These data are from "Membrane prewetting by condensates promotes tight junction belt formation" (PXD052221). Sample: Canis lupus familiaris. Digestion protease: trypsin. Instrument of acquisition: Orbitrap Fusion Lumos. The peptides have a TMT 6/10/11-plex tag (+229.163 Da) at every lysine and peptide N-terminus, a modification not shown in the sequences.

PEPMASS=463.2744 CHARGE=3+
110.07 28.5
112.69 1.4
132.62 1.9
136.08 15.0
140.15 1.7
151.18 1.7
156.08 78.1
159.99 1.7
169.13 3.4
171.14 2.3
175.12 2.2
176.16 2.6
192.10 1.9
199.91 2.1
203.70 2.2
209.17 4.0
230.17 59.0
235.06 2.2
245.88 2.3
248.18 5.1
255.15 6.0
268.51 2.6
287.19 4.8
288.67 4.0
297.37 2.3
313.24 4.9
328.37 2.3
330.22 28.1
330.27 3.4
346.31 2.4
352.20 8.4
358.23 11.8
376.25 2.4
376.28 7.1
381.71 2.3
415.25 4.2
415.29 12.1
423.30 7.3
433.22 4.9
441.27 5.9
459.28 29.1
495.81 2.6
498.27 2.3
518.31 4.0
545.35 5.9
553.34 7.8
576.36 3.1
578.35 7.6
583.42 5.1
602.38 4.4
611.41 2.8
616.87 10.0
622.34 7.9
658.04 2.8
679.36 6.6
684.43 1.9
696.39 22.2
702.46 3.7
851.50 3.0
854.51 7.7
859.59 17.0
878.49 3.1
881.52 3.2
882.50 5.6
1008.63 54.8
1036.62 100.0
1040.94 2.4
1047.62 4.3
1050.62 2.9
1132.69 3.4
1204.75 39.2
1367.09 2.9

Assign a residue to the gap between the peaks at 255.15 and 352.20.
Difference 97.05, in line with proline (P) (residue mass 97.05).

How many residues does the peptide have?
Residues: 9.

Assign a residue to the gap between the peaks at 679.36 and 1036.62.
The residue mass of lysine (K) with a TMT 6/10/11-plex tag is 357.26, which matches the gap of 357.26.

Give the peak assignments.
y1 +H 156.08 | y2 +V 255.15 | y3 +P 352.20 | b1 +G 287.19 | b2 +A 358.23 | b3 +T 459.28 | b4 +Y 622.34 | b5 +G 679.36 | b6 +K 1036.62 | b8++ +PV 616.87 | b3-H2O 441.27 | a6 1008.63 | internal-GK 415.29 | internal-YGK 578.35 | internal-GKPV 611.41 | imm H 110.07 | imm Y 136.08 | whole tag 230.17

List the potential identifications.
#1 GATYGKPVH 0.99

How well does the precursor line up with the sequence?
Calculation gives m/z 463.2748, hence an error of -0.8 ppm.

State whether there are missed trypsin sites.
None present.

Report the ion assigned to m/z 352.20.
The peak at m/z 352.20 is y3: the last 3 residues (PVH), charge 1+.